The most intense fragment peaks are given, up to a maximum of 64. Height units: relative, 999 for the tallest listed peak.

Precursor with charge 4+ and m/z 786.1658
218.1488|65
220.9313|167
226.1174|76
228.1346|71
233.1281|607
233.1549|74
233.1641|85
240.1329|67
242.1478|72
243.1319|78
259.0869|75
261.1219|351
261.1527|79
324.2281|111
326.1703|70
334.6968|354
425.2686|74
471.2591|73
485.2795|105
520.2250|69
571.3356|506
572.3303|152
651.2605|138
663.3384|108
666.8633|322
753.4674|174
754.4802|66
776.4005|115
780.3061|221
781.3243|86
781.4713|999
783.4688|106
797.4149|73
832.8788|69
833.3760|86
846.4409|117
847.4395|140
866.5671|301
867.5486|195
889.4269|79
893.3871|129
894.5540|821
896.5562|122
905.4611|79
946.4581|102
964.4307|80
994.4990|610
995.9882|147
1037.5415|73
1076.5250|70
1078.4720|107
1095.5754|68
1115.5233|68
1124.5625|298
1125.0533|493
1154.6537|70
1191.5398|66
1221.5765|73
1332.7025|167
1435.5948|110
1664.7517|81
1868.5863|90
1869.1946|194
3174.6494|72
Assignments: 520.2250: y4, 651.2605: y5 +M, 780.3061: y6 +E, 893.3871: y7 +I, 964.4307: y8 +A, 1078.4720: y9 +N, 1191.5398: y10 +I, 1664.7517: y14, 832.8788: y14^2, 889.4269: y15^2 +I, 994.4990: y17^2 +PL, 663.3384: y17^3, 1124.5625: y19^2 +PY, 571.3356: b5, 334.6968: b6^2 +P, 781.4713: b7 +L, 894.5540: b8 +I, 1154.6537: b10 +PY, 228.1346: int IN, 233.1281: int PY-28, 243.1319: int IE, 261.1219: int PY, 324.2281: int PLI, 471.2591: int IPYP, 833.3760: y14^2 M+1
Peptide: RFPVAPLIPYPLITKEDINAIEMEEDK (very high, 99%)
Modified residues: none
Formula: C144H229N33O43S
Precursor error: -4.0 ppm
Intensity explained: 56%
Bond coverage: 14 of 26
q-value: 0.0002
Protein: RNA-binding protein 25 (RBM25, P49756)
Organism: Homo sapiens
Measured neutral mass: 3140.634 Da
Stretches of unproven order: R1-A5, P9-Y10, P11-L12, T14-D17, E24-K27

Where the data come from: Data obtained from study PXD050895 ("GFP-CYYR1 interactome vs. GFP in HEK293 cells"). The material is from Homo sapiens. The sample: strain: HEK293; material: cell lysate; extract: GFP-Trap affinity pull-down. The digestion used trypsin. MS instrument: Q Exactive HF-X | fragmentation: HCD.